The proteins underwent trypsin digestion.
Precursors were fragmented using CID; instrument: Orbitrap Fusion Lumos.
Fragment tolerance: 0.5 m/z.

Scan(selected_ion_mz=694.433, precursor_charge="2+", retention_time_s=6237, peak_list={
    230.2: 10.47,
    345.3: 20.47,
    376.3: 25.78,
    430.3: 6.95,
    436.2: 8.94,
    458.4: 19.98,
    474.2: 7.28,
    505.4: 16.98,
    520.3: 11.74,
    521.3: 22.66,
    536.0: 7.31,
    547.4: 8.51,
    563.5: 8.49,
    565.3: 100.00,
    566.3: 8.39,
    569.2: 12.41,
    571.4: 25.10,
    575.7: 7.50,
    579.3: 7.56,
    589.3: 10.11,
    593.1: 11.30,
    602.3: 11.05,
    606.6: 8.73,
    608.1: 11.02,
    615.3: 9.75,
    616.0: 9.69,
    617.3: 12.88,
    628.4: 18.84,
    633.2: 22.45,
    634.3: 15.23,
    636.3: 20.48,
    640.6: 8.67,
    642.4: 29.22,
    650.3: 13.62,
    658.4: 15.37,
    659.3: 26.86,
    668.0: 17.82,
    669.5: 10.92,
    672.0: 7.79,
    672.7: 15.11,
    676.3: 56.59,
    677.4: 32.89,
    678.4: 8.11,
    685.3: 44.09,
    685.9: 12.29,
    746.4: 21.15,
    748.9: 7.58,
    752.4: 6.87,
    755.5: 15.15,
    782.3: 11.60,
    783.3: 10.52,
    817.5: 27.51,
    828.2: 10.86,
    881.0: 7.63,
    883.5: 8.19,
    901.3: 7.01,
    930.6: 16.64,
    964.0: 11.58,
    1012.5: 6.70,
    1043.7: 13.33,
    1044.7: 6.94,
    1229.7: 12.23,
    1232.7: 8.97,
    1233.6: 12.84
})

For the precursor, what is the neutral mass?
Neutral mass = 2 × (m/z − 1.00728) = 1386.851 Da.

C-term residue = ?
The residue is lysine (K).

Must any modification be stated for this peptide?
Yes - a TMT 6/10/11-plex tag on the N-terminus and a TMT 6/10/11-plex tag on K8.

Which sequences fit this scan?
[+229.1629]-DLLALQEK[+229.1629]
Estimated confidence: confident, 99%

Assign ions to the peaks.
376.3: y1 +K[+229.1629], 505.4: y2 +E, 746.4: y4 +LQ, 817.5: y5 +A, 930.6: y6 +L, 1043.7: y7 +L, 345.3: b1 +[+229.1629]-D, 458.4: b2 +L, 571.4: b3 +L, 642.4: b4 +A, 755.5: b5 +L, 883.5: b6 +Q, 1012.5: b7 +E, 430.3: a2, 685.3: prec-18(2+), 1044.7: y7 M+1